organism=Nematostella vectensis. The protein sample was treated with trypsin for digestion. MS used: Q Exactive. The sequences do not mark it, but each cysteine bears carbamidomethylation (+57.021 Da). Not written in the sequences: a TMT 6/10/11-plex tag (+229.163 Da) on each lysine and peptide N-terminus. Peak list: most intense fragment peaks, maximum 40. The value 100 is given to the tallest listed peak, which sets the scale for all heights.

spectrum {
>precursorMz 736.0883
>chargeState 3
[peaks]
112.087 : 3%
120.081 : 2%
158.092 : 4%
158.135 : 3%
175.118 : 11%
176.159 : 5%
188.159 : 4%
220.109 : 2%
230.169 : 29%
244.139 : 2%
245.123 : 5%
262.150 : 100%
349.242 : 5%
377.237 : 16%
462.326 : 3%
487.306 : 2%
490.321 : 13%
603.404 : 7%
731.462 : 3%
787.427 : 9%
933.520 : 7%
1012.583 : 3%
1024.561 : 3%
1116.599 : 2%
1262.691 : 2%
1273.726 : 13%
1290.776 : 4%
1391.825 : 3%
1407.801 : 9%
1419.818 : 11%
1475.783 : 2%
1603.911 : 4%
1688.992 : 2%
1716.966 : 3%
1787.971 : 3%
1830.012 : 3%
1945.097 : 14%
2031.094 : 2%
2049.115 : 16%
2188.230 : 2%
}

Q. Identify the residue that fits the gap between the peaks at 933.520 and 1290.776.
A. The spacing of 357.256 matches lysine (K) with a TMT 6/10/11-plex tag, whose residue mass is 357.258.

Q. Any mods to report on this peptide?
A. No, nothing to report.

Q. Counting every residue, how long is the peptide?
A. 15 residues.

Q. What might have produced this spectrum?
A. FIIQSDKEPSLLDSR (very strong, 99%)

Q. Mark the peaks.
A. 112.087 immonium R-NH3 | 120.081 immonium F | 158.092 y1-NH3+ | 175.118 y1+ | 230.169 whole tag | 244.139 y2-H2O+ | 245.123 y2-NH3+ | 262.150 y2+ | 349.242 a1+ | 377.237 b1+ | 462.326 a2+ | 487.306 KE internal | 490.321 b2+ | 603.404 b3+ | 731.462 b4+ | 787.427 y7+ | 933.520 b6+ | 1273.726 y9+ | 1290.776 b7+ | 1391.825 a8+ | 1419.818 b8+ | 1475.783 y11+ | 1603.911 b10+ | 1830.012 y14+ | 1945.097 b13+

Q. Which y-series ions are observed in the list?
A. y1, y2, y7, y9, y11 and y14.

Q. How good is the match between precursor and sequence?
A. Theoretical m/z 736.0876; mass error +0.9 ppm.

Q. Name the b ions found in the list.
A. b1, b2, b3, b4, b6, b7, b8, b10 and b13.